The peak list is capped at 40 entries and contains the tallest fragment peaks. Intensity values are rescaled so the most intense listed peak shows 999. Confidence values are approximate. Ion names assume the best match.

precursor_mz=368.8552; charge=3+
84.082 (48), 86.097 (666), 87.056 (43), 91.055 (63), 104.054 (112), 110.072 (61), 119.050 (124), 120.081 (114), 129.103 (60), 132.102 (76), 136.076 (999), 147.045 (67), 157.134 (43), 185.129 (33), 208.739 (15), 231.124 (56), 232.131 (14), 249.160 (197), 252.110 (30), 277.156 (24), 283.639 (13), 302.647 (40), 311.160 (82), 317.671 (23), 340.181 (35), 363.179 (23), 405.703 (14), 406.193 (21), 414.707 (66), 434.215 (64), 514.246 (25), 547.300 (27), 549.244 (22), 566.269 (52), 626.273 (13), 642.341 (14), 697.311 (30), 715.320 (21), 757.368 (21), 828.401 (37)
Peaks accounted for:
84.082 → immonium K-NH3
86.097 → immonium L/I
87.056 → immonium N
104.054 → immonium M
110.072 → immonium H
132.102 → y1+
136.076 → immonium Y
157.134 → int. IA-CO
185.129 → int. IA
249.160 → a2+
252.110 → int. HN
277.156 → b2+
363.179 → parent-NH3+++
405.703 → y7-H2O++
406.193 → y7-NH3++
414.707 → y7++
514.246 → y4+
642.341 → y5+
757.368 → y6+
828.401 → y7+
Top candidate: YIADKHNML
Estimated confidence: fairly high, 85%
Other contenders: something unlisted, very low, 15%
PTMs: none | Elemental formula: C49H77N13O14S | Theoretical neutral mass: 1103.5434 Da | Error: +0.4 ppm | Matched intensity: 73% | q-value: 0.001 | Peptide ends: one end was not made by the enzyme | Residues the ladder does not order: Y1-I2, H6-M8

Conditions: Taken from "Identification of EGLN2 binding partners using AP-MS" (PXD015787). The sample is from Homo sapiens. The sample: material: cell lysate GST pull-down; extract: GST affinity purification, tryptic peptides. Peptides were generated by digestion with trypsin. For these measurements the instrument was Q Exactive and fragmentation was done by HCD.